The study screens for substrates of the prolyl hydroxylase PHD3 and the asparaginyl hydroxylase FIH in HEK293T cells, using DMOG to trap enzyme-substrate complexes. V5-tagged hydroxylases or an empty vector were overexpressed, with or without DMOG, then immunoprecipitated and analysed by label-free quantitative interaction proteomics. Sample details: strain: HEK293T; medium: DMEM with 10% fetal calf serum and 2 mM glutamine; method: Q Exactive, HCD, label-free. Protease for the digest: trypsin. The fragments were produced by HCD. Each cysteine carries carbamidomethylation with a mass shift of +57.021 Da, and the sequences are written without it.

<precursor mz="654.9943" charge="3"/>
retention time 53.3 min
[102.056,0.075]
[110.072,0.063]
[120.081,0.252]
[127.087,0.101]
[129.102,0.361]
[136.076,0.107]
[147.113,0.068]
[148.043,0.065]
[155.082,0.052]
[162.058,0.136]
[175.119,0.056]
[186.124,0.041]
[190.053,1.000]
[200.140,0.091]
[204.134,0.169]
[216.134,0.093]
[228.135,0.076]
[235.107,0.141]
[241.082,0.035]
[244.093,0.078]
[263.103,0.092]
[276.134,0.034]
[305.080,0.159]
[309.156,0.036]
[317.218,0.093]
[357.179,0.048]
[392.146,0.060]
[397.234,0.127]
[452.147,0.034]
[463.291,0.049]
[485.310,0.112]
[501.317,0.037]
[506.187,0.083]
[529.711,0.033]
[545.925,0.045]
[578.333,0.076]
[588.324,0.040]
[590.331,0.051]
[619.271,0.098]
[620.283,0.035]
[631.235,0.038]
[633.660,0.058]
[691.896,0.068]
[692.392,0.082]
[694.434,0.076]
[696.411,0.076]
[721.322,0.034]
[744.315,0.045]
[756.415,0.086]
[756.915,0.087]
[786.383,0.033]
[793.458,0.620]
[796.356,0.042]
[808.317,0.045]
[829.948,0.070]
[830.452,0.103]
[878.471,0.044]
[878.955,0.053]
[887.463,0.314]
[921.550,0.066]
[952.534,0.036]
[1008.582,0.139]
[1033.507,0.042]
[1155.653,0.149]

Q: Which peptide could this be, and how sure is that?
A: [Acetyl]-M[Oxidation]DFENLFSKPPNPALGK
Conf.: 0.99

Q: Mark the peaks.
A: 102.056 E immonium | 120.081 F immonium | 129.102 y1-H2O | 147.113 y1 | 162.058 a1 | 186.124 y2-H2O | 190.053 b1 | 200.140 int. NL-CO | 204.134 y2 | 216.134 int. SK | 228.135 int. NL | 235.107 int. FS | 241.082 b2-CH4SO | 244.093 int. EN | 263.103 int. DF | 305.080 b2 | 309.156 int. PPN | 317.218 y3 | 357.179 int. ENL | 392.146 int. DFE | 397.234 y8²⁺ | 452.147 b3 | 485.310 y5 | 506.187 int. DFEN | 578.333 y11²⁺ | 590.331 int. PPNPAL | 631.235 b5-CH4SO | 633.660 precursor-CH4SO³⁺ | 691.896 y13²⁺ | 692.392 y13²⁺ M+1 | 696.411 y7 | 756.415 y14²⁺ | 756.915 y14²⁺ M+1 | 793.458 y8 | 808.317 b6 | 829.948 y15²⁺ | 830.452 y15²⁺ M+1 | 878.955 y16-NH3²⁺ | 887.463 y16²⁺ | 921.550 y9 | 1008.582 y10 | 1155.653 y11

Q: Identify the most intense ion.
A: m/z 190.053 is identified as b1, representing the first residue (M), charge 1+.